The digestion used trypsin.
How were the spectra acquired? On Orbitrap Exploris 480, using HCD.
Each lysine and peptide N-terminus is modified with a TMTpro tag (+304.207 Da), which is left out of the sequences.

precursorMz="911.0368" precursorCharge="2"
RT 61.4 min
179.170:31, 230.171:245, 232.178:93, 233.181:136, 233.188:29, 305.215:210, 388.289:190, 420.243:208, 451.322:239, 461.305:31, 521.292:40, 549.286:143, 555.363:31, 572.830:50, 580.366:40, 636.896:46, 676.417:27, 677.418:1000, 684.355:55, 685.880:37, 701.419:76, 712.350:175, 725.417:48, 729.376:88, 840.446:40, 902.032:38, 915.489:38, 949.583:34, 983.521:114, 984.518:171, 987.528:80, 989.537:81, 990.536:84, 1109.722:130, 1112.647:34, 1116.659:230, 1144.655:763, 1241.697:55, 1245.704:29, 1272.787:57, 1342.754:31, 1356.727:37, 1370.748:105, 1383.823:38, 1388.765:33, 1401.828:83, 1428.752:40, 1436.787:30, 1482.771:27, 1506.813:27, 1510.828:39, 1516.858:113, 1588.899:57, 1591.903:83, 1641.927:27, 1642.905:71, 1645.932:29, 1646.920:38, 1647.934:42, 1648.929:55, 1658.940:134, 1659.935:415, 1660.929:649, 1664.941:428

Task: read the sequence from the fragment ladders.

Given a precursor m/z of 911.0368 and a charge of 2+, the neutral mass equals 1820.059 Da.

Here is the y series, read from the C-terminus and starting from water plus a proton (19.018):
y1 451.322: +432.304 = K(+304.21)
y2 580.366: +129.044 = E
y3 677.418: +97.052 = P
y4 1109.722: +432.304 = K(+304.21)
y5 1272.787: +163.065 = Y
y6 1401.828: +129.041 = E
Whole peptide (MH+) minus the last y ion: 419.24 = D with the terminal +304.21

Starting from a proton (1.007), the b series reads from the N-terminus:
b1 420.243: +419.236 = D with the terminal +304.21
b2 549.286: +129.043 = E
b3 712.350: +163.064 = Y
b4 1144.655: +432.305 = K(+304.21)
b5 1241.697: +97.042 = P
b6 1370.748: +129.051 = E
Taking water and the last b ion from MH+ leaves 432.31 = K(+304.21)

DEYKPEK is the matched peptide, and its calculated mass is 1820.050 Da.

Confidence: very high
Fragment ions: 305.215 whole tag; 420.243 b1; 451.322 y1; 521.292 a2; 549.286 b2; 555.363 y4++; 572.830 b4++; 580.366 y2; 636.896 y5++; 677.418 y3; 684.355 a3; 685.880 b6++; 701.419 y6++; 712.350 b3; 725.417 internal-EYK; 902.032 prec-H2O++; 1109.722 y4; 1116.659 a4; 1144.655 b4; 1241.697 b5; 1272.787 y5; 1342.754 a6; 1370.748 b6; 1383.823 y6-H2O; 1401.828 y6